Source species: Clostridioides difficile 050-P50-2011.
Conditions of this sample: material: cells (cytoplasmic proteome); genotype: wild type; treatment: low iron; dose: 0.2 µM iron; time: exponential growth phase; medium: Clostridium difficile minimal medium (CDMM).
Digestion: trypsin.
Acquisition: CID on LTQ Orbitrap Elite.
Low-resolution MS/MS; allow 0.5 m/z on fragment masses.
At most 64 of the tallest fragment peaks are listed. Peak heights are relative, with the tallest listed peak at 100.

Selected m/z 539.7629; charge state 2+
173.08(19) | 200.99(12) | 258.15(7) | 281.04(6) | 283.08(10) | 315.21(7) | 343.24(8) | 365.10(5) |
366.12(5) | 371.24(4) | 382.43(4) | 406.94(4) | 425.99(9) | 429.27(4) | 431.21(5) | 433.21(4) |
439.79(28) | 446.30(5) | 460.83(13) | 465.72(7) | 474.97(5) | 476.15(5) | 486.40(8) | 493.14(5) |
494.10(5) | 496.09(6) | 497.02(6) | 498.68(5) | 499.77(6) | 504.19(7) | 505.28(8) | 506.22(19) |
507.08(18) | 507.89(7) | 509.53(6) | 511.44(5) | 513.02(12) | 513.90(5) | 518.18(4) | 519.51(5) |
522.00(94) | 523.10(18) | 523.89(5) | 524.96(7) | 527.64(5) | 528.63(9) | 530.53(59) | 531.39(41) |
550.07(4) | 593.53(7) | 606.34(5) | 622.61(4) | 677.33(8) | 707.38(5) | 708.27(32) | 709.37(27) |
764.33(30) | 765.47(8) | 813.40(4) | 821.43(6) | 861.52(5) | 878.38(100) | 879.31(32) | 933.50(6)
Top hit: SIGIDM[Oxidation]NANK - 0.99
PTMs: oxidation on M6
Theoretical neutral mass: 1077.5125 Da
Matched intensity: 39%
Bond coverage: 4 of 9
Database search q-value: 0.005
Stretches of unproven order: S1-I2, D5-M6, N7-K10
Annotation:
a2	173.08
b2	200.99
b3	258.15
y3-NH3	315.21
a4	343.24
b4	371.24
y4-NH3	429.27
y8^2+	439.79
y4	446.30
prec-H2O^2+	530.53
y6	708.27
y7	821.43
y8	878.38
y8 M+1	879.31